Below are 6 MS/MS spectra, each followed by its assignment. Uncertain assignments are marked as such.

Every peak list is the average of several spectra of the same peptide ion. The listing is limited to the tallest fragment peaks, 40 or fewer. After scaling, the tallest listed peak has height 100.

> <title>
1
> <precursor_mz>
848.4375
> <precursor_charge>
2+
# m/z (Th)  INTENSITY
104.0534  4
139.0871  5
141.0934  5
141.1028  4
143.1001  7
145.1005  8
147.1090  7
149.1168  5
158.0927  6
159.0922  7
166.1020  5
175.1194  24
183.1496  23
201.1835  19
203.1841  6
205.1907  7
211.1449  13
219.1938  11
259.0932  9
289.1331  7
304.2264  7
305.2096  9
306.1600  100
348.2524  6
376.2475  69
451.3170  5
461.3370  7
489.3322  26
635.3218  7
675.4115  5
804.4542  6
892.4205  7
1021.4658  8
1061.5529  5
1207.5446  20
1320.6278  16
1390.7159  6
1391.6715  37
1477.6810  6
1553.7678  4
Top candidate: [iTRAQ8plex]-AIWEQELTDMR (confidence 99%)
Molecular formula: C67[13C]7H118N19[15N]O23S | Protein: Aspartate aminotransferase (aspC, P00509) | Position in protein: 305-315 | Order not shown by the fragments: Q5-E6, L7-D9
Labelled peaks: 104.05 M immonium; 158.09 y1-NH3; 159.09 W immonium; 175.12 y1; 289.13 y2-NH3; 305.21 tag ion; 306.16 y2; 348.25 a1; 376.25 b1; 461.34 a2; 489.33 b2; 635.32 y5; 675.41 b3; 804.45 b4; 892.42 y7; 1021.47 y8; 1061.55 b6; 1207.54 y9; 1320.63 y10; 1390.72 b9

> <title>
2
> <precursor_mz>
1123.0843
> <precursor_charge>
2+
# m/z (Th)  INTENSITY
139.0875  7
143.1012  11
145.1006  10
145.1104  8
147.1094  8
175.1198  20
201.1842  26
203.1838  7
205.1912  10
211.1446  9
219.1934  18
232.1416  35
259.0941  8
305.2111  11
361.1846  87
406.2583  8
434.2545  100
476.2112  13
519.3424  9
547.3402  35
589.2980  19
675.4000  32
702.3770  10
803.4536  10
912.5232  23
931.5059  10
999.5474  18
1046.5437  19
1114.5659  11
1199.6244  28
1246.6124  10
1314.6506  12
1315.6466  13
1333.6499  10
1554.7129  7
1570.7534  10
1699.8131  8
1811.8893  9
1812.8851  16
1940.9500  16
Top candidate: [iTRAQ8plex]-ELQQQDAESPLIIDEGR (confidence 99%)
Molecular formula: C88[13C]7H157N26[15N]O35 | Protein: Transcriptional regulatory protein BaeR (baeR, P69228) | Position in protein: 133-149 | Order not shown by the fragments: A7-E8, P10-L11
Labelled peaks: 175.12 y1; 211.14 int(PL); 232.14 y2; 305.21 tag ion; 361.18 y3; 406.26 a1; 434.25 b1; 476.21 y4; 519.34 a2; 547.34 b2; 589.30 y5; 675.40 b3; 702.38 y6; 803.45 b4; 912.52 y8; 931.51 b5; 999.55 y9; 1046.54 b6; 1114.57 precursor-NH3 2+; 1199.62 y11; 1246.61 b8; 1314.65 y12; 1315.65 b9-H2O; 1333.65 b9; 1570.75 y14; 1811.89 y16; 1812.89 y16 13C

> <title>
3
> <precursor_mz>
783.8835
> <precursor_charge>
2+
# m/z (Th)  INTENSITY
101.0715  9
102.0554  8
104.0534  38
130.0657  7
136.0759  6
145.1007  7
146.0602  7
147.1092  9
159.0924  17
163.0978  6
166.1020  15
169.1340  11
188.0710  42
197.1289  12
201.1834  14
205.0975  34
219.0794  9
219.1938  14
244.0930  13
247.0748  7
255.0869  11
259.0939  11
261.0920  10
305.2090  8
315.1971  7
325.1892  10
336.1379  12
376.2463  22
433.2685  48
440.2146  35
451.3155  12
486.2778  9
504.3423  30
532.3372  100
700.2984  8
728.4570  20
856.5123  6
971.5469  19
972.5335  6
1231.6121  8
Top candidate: [iTRAQ8plex]-AGVPVQDMEMW (confidence 99%)
Molecular formula: C62[13C]7H107N16[15N]O20S2 | Protein: Succinate dehydrogenase flavoprotein subunit (sdhA, P0AC41) | Position in protein: 229-239 | Order not shown by the fragments: P4-V5, M8-E9
Labelled peaks: 101.07 Q immonium; 102.06 E immonium; 104.05 M immonium; 159.09 W immonium; 169.13 int(VP-CO); 197.13 int(VP); 205.10 y1; 219.08 int(DM-CO); 244.09 int(QD); 247.07 int(DM); 261.09 int(ME); 305.21 tag ion; 325.19 int(PVQ); 336.14 y2; 376.25 b1; 433.27 b2; 440.21 int(PVQD); 504.34 a3; 532.34 b3; 700.30 int(PVQDME); 728.46 b5; 856.51 b6; 971.55 b7; 1231.61 b9

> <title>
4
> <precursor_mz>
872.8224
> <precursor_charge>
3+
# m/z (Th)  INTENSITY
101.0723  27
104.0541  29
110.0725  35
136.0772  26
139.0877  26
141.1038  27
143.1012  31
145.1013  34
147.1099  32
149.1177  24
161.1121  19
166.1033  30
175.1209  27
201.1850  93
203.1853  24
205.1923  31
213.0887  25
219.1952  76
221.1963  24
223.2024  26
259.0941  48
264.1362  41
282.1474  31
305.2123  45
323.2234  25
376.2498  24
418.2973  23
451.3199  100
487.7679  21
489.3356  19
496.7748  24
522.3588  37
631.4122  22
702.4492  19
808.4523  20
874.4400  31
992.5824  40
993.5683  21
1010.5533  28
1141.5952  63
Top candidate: [iTRAQ8plex]-GLGFETTMPTTAITLQQAK[iTRAQ8plex] (confidence 90%)
Molecular formula: C102[13C]14H194N28[15N]2O35S | Protein: Hydrogenase maturation factor HypD (hypD, P24192) | Position in protein: 144-162 | Order not shown by the fragments: G1-E5, P9-Q17
Labelled peaks: 101.07 Q immonium; 104.05 M immonium; 305.21 tag ion; 451.32 y1; 522.36 y2; 808.45 b5; 1010.55 b7; 1141.60 b8

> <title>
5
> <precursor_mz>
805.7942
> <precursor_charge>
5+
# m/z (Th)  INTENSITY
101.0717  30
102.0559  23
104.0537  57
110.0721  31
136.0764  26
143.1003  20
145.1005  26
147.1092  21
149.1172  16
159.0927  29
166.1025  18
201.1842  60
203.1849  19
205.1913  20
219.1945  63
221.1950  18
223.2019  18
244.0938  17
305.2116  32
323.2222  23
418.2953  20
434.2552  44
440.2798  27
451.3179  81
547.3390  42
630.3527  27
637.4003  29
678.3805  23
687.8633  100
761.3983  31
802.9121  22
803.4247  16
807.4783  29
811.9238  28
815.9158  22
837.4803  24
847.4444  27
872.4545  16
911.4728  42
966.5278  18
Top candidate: [iTRAQ8plex]-FRELMNYDFTAQMENSLDQVANHEAEWK[iTRAQ8plex] (confidence 60%); another sequence or form (confidence 40%)
Labelled peaks: 101.07 Q immonium; 102.06 E immonium; 104.05 M immonium; 110.07 H immonium; 136.08 Y immonium; 159.09 W immonium; 305.21 tag ion; 451.32 y1; 637.40 y2; 815.92 y11 2+; 837.48 y4; 872.45 y12 2+; 966.53 y5

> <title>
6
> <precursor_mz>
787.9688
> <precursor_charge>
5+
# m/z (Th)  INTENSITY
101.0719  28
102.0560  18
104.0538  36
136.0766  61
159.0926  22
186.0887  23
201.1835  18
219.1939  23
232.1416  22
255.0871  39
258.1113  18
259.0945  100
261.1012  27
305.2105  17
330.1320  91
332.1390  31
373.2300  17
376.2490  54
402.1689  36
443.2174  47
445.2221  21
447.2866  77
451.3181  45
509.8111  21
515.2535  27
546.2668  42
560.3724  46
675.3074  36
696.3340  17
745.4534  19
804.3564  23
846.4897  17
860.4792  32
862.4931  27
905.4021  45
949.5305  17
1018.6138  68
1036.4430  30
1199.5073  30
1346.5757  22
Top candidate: [iTRAQ8plex]-AALNADC[Carbamidomethyl]DGQAGLQELAGNATMLFYMTEEGQEGR (confidence 90%)
Molecular formula: C157[13C]7H259N46[15N]O59S3 | Protein: 1,4-dihydroxy-2-naphthoyl-CoA synthase (menB, P0ABU0) | Position in protein: 234-267 | Order not shown by the fragments: N4-A5, C7-L23, G30-E32, G33-R34
Labelled peaks: 101.07 Q immonium; 102.06 E immonium; 104.05 M immonium; 136.08 Y immonium; 186.09 int(NA); 232.14 y2; 258.11 int(QE); 259.09 int(EE); 305.21 tag ion; 376.25 b1; 447.29 b2; 546.27 y5; 560.37 b3; 675.31 y6; 745.45 b5; 804.36 y7; 860.48 b6; 905.40 y8; 1036.44 y9; 1199.51 y10; 1346.58 y11

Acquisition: Derived from Escherichia coli. The peptide ions were fragmented by HCD.